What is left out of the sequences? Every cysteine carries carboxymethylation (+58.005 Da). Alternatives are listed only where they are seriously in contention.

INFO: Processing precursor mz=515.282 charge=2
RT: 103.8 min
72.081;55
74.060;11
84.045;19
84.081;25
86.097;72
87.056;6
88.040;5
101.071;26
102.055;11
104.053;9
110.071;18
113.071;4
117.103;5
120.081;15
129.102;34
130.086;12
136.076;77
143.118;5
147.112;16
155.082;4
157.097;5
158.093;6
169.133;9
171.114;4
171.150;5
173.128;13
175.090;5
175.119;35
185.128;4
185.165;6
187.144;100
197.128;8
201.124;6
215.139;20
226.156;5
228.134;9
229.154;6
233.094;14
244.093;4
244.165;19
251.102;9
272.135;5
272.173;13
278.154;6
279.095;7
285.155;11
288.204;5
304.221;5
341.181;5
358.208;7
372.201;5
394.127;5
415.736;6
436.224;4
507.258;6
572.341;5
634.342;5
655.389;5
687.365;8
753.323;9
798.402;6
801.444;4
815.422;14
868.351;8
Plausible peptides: {"TIQDTLNPK": "50%", "TLQDTLNPK": "50%"}
The sequence fits with Ile and with Leu.
Explained peaks for the leading candidate: 147.112 [y1], 244.165 [y2], 358.208 [y3], 572.341 [y5], 687.365 [y6], 815.422 [y7], 215.139 [b2], 129.102 [y1-H2O], 130.086 [y1-NH3], 226.156 [y2-H2O], 341.181 [y3-NH3], 798.402 [y7-NH3], 197.128 [b2-H2O], 74.060 [a1], 187.144 [a2], 84.045 [Q-NH3 immonium], 84.081 [K-NH3 immonium], 86.097 [L/I immonium], 87.056 [N immonium], 88.040 [D immonium], 101.071 [Q immonium]
Likely interfering peptide: YDDMASAMK/2 at m/z 516.21, with 278.154 [y2], 279.095 [b2], 436.224 [y4], 507.258 [y5], 753.323 [y7], 868.351 [y8]

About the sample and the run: Organisms in this study: Callithrix jacchus and Mus musculus. Recorded for this sample: health: normal; time: adult; extract: postsynaptic density fraction. Cleavage enzyme: trypsin. Instrument: Q Exactive HF-X; fragmentation: HCD.